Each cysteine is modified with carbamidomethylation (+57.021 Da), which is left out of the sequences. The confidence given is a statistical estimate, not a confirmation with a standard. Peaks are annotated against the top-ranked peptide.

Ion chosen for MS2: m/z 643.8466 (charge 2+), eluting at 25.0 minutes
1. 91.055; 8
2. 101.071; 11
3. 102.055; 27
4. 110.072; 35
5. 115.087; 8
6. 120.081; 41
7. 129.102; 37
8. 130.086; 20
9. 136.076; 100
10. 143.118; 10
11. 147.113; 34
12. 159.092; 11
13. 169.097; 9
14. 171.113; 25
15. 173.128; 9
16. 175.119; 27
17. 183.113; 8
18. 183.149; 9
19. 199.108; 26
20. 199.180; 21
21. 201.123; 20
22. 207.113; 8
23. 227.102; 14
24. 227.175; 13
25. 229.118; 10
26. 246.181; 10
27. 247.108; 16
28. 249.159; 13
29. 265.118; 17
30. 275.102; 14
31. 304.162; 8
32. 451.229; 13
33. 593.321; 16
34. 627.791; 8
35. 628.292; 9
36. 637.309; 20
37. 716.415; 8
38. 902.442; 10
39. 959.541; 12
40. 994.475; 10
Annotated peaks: 147.113: y1 +K, 246.181: y2 +V, 716.415: y6, 959.541: y9 +GSV, 593.321: y11^2+ +PE, 199.108: b2 +TP, 129.102: y1-H2O, 130.086: y1-NH3, 171.113: a2, 102.055: imm(E)
Ranking:
1. TPEGSVVEELVK (99%)
Modified residues: none
Theoretical neutral mass: 1285.6765 Da
Explained intensity: 29%

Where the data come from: Protease used: trypsin. Fragmentation by HCD; spectra measured on Q Exactive.